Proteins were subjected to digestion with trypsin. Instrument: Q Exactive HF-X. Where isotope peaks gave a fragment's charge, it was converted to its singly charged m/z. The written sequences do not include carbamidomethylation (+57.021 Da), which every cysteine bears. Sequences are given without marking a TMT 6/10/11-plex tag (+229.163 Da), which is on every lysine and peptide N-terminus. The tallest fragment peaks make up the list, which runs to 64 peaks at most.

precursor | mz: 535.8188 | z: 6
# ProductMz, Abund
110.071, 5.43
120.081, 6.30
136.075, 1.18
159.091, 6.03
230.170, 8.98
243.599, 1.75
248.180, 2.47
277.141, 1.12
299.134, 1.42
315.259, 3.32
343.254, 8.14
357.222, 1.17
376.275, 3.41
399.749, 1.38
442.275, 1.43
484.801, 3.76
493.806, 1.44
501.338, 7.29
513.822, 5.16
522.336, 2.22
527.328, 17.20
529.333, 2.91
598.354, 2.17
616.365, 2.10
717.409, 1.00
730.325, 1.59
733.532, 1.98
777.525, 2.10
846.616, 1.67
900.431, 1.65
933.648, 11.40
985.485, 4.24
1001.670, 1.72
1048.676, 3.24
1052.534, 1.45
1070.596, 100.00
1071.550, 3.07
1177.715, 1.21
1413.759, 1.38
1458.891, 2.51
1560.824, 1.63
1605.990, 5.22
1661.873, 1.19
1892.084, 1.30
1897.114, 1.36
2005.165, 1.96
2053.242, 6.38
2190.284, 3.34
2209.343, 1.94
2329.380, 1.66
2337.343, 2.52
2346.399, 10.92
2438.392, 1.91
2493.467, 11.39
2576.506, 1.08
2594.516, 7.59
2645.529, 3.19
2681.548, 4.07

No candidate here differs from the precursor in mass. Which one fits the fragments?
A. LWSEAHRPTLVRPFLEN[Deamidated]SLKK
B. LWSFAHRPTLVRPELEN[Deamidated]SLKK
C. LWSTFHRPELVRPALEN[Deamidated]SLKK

Candidate C. The counts of b and y ions that match are 11 for A, 11 for B and 17 for C.

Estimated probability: 0.99
Peak assignments:
mz,ion
376.275,y1+ +K
733.532,y2+ +K
846.616,y3+ +L
933.648,y4+ +S
1048.676,y5+ +N[Deamidated]
1177.715,y6+ +E
1458.891,y9+ +PAL
2053.242,y14+
2209.343,y15+ +R
2346.399,y16+ +H
2493.467,y17+ +F
2594.516,y18+ +T
2681.548,y19+ +S
343.254,b1+ +L
529.333,b2+ +W
616.365,b3+ +S
717.409,b4+ +T
2329.380,y16-NH3+
2576.506,y18-H2O+
598.354,b3-H2O+
315.259,a1+
501.338,a2+
110.071,immonium H
120.081,immonium F
159.091,immonium W
230.170,tag ion